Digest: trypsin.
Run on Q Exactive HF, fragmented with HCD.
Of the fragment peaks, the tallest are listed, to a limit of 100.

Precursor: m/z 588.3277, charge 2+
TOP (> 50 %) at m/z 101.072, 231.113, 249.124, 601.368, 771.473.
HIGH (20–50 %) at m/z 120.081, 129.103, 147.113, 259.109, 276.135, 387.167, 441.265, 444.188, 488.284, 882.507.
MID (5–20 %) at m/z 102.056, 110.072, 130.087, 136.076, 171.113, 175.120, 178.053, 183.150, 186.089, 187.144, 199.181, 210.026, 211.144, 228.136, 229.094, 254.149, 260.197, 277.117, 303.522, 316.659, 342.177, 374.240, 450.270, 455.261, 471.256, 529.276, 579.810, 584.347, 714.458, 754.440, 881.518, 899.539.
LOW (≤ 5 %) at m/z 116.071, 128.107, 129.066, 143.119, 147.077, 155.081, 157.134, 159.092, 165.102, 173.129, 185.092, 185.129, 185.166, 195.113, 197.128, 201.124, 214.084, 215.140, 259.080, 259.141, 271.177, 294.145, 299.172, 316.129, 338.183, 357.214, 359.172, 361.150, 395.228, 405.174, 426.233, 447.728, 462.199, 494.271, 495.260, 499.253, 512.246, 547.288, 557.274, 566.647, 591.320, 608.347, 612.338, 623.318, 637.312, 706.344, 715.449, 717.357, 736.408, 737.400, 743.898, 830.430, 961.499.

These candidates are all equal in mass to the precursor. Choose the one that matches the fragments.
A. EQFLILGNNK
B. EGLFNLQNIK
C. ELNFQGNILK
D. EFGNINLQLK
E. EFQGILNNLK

E
Count of matched b and y ions: 3 for A, 3 for B, 2 for C, 5 for D and 12 for E.

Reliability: confident, 99%
Labelled peaks: y1 +K (147.113), y2 +L (260.197), y3 +N (374.240), y4 +N (488.284), y5 +L (601.368), y6 +I (714.458), y7 +G (771.473), y8 +Q (899.539), y8++ (450.270), b2 +EF (277.117), b3 +Q (405.174), b4 +G (462.199), y1-H2O (129.103), y1-NH3 (130.087), y3-NH3 (357.214), y4-NH3 (471.256), y7-NH3 (754.440), y8-NH3 (882.507), b2-H2O (259.109), b3-H2O (387.167), b4-H2O (444.188), b5-H2O (557.274), a1 (102.056), a2 (249.124), prec-NH3++ (579.810), int GI-CO (143.119), int GI (171.113), int QG (186.089), int LN (228.136), int NN (229.094), int FQ (276.135), int QGI (299.172), int LNN (342.177), int ILNN (455.261), immonium Q (101.072), immonium F (120.081)